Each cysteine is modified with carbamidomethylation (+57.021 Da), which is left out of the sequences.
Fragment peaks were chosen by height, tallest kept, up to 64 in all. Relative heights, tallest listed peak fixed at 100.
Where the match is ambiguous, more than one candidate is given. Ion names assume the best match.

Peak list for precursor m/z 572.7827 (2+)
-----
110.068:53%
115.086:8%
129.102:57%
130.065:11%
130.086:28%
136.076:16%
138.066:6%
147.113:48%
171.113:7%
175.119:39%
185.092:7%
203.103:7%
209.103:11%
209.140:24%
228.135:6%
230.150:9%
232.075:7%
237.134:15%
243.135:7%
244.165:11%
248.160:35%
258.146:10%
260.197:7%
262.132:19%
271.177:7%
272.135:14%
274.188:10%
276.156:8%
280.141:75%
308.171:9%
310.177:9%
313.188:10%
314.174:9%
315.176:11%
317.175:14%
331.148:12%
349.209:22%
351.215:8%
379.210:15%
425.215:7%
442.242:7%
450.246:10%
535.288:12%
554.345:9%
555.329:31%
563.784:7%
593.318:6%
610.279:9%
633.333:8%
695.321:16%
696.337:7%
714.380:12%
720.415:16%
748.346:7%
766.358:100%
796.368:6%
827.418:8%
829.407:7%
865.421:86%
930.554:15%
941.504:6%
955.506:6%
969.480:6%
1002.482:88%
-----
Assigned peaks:
115.086: a2
129.102: y1-H2O
130.086: y1-NH3
147.113: y1
171.113: int. VA
185.092: int. TT-H2O
203.103: int. TT
209.103: int. AH
209.140: int. HV-CO
230.150: y2-H2O
232.075: int. AC
237.134: int. HV
248.160: y2
262.132: b3-H2O
280.141: b3
308.171: int. AHV
349.209: y3
351.215: a4
379.210: b4
450.246: b5
535.288: y4
610.279: b6
695.321: y5
748.346: y6-H2O
766.358: y6
865.421: y7
1002.482: y8
Best hit: AAHVACWTTK (confidence 99%)
Chemical formula: C50H77N15O14S
Calculated mass: 1143.5495 Da
Bond coverage: 8 of 9
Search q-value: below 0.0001
Stretches of unproven order: none

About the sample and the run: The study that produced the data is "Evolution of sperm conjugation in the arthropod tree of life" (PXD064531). Conditions of this sample: organism: Cuerna striata; material: spermatostyles (pooled from several males); extract: SDS-PAGE gel slice, in-gel tryptic digest; fraction: gel slice 3. Digestion protease: trypsin. Mass spectrometer: Orbitrap Fusion Lumos.